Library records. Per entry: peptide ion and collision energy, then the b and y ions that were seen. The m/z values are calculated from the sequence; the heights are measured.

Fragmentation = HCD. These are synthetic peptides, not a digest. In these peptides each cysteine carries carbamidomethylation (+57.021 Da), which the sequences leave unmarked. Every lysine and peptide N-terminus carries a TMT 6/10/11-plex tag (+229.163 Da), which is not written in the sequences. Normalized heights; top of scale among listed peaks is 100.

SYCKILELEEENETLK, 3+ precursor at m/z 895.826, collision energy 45
317.2022 44 b1
376.2757 100 y1
480.2656 26 b2
489.3598 40 y2
499.2807 60 b4++
546.2927 1 y7++
555.8228 54 b5++
590.4075 36 y3
640.2962 34 b3
676.8860 64 b7++
719.4501 16 y4
733.4281 15 b8++
797.9494 17 b9++
833.4930 13 y5
862.4707 9 b10++
926.9920 4 b11++
962.5356 6 y6
984.0134 3 b12++
997.5541 23 b4
1023.5904 1 y13++
1091.5781 6 y7
1110.6382 12 b5
1155.6006 2 b15++
1220.6207 3 y8
1223.7223 8 b6
1333.7048 2 y9
1352.7648 9 b7
1462.7474 2 y10
1465.8489 2 b8

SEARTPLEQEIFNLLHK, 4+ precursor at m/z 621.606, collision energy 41
257.1710 32 y2++
313.7130 2 y3++
317.2022 3 b1
337.1952 4 b4++
376.2757 63 y1
387.7190 2 b5++
446.2448 8 b2
492.7874 10 b7++
513.3347 58 y2
517.2819 2 b3
557.3087 28 b8++
621.3380 29 b9++
626.4187 15 y3
673.3831 5 b4
685.8593 100 b10++
742.4013 30 b11++
774.4307 1 b5
815.9355 12 b12++
853.5457 2 y5
872.9570 16 b13++
929.4990 1 b14++
984.5676 1 b7
1000.6141 1 y6
1113.6101 4 b8
1241.6687 2 b9
1370.7113 7 b10
1483.7954 1 b11

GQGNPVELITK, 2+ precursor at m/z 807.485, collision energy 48
287.1917 65 b1
376.2757 36 y1
415.2502 49 b2
472.2717 35 b3
477.3234 31 y2
586.3146 100 b4
590.4075 11 y3
683.3674 15 b5
703.4915 5 y4
782.4358 12 b6
832.5341 3 y5
911.4784 16 b7
1024.5625 2 b8
1028.6553 1 y7

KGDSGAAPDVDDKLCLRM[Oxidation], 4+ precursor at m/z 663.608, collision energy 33
294.2177 6 b1++
322.7284 2 b2++
380.2419 99 b3++
423.7579 8 b4++
452.2686 6 b5++
487.7872 30 b6++
523.3057 51 b7++
533.3091 30 y6++
571.8322 2 b8++
587.4281 2 b1
590.8226 27 y7++
595.2690 3 y4
629.3456 100 b9++
648.6929 10 b13+++
678.8798 4 b10++
686.3876 14 b14+++
697.8703 26 y9++
708.3531 3 y5
736.3933 37 b11++
739.7311 15 b15+++
759.4765 3 b3
777.4258 9 b16+++
793.9067 22 b12++
803.9102 7 y11++
946.9740 7 y15++
974.5671 3 b6
1045.6042 8 b7

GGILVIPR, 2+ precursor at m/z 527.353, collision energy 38
175.1190 28 y1
272.1717 35 y2
287.1917 6 b1
344.2131 7 b2
385.2558 9 y3
457.2972 27 b3
484.3242 7 y4
570.3813 78 b4
597.4083 11 y5
669.4497 100 b5
710.4923 3 y6
767.5138 7 y7
782.5338 37 b6

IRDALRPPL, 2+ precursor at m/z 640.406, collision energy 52
229.1547 100 y2
326.2074 40 y3
343.2133 4 b4++
343.2543 13 b1
399.7554 3 b5++
499.3554 6 b2
614.3823 10 b3
666.4297 7 y6
685.4194 4 b4
781.4567 9 y7
798.5035 8 b5
937.5578 2 y8

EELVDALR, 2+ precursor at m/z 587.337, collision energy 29
175.1190 30 y1
288.2030 1 y2
359.2401 85 y3
474.2671 1 y4
488.2554 10 b2
573.3355 4 y5
601.3395 10 b3
686.4196 7 y6
700.4079 10 b4
815.4348 100 b5
886.4719 30 b6
999.5560 21 b7

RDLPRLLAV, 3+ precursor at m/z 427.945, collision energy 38
118.0863 42 y1
189.1234 22 y2
193.6393 18 b1++
251.1528 100 b2++
307.6948 18 b3++
386.2713 3 b1
434.2717 22 b5++
490.8138 11 b6++
501.2982 7 b2
547.3558 17 b7++
571.3926 3 y5
582.8744 7 b8++
614.3823 1 b3
668.4454 14 y6
781.5294 14 y7
896.5564 3 y8

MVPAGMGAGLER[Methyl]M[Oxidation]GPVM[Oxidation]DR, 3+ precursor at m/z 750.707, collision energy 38
175.1190 56 y1
290.1459 6 y2
361.2107 95 b1
460.2791 100 b2
628.3690 9 b4
633.3025 3 y5
685.3904 36 b5
690.3239 10 y6
707.3809 9 b12++
809.4092 2 b14++
816.4309 11 b6
873.4524 11 b7
895.9210 8 y17++
907.4698 3 b16++
944.4895 9 b8
945.4551 5 y18++
980.9875 3 b17++
1001.5110 12 b9
1007.4761 7 y8
1114.5951 5 b10
1243.6376 6 b11

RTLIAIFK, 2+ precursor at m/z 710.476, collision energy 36
376.2757 100 y1
386.2713 36 b1
487.3190 8 b2
523.3442 54 y2
600.4031 10 b3
636.4282 28 y3
707.4653 45 y4
713.4871 9 b4
784.5242 20 b5
820.5494 19 y5
897.6083 19 b6
933.6335 17 y6
1034.6812 52 y7
1044.6768 24 b7

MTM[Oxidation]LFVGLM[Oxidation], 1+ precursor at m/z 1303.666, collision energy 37
166.0532 16 y1
279.1373 5 y2
361.2107 67 b1
462.2584 100 b2
609.2938 70 b3
695.3796 9 y6
722.3778 58 b4
869.4462 65 b5
968.5146 21 b6
1025.5361 19 b7

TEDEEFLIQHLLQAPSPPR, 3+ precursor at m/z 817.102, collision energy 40
175.1190 7 y1
272.1717 3 y2
331.2179 4 b1
369.2245 15 y3
456.2565 3 y4
460.2605 7 b2
553.3093 32 y5
558.3196 3 y10++
575.2874 27 b3
624.3464 23 y6
704.3300 22 b4
736.3669 9 b10++
752.4050 29 y7
792.9090 4 b11++
833.3726 95 b5
849.4510 3 b12++
865.4890 62 y8
913.4803 2 b13++
978.5731 46 y9
980.4410 100 b6
1093.5251 72 b7
1115.6320 33 y10
1206.6091 28 b8
1243.6906 20 y11
1334.6677 21 b9
1356.7747 8 y12
1469.8588 2 y13

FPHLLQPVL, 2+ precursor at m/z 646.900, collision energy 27
231.1703 5 y2
328.2231 67 y3
362.7208 16 b4++
377.2386 4 b1
419.2628 19 b5++
456.2816 9 y4
474.2914 1 b2
483.2921 100 b6++
531.8185 16 b7++
581.3527 40 b8++
611.3503 9 b3
724.4344 10 b4
837.5184 22 b5
965.5770 55 b6